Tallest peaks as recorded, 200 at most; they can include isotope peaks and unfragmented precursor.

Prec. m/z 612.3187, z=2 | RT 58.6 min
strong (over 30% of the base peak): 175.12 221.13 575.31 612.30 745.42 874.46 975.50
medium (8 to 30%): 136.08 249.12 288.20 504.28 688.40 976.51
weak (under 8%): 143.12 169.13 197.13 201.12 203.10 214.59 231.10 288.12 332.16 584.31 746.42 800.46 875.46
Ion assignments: {"175.12": "y1", "288.20": "y2", "504.28": "y4", "575.31": "y5", "688.40": "y6", "745.42": "y7", "874.46": "y8", "975.50": "y9", "249.12": "b2", "332.16": "b3-18", "221.13": "a2", "203.10": "internal TE-28", "231.10": "internal TE", "288.12": "internal TEG", "746.42": "y7 iso1", "875.46": "y8 iso1", "976.51": "y9 iso1"}
Best candidate: TFTEGLASELR
P(correct): 99%
Modifications: none | Chemical formula: C53H86N14O19 | Calculated mass: 1222.6194 Da

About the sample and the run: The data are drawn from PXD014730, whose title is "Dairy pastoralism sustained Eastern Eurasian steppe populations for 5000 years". The digesting enzyme was trypsin. The instrument in this experiment was Q Exactive.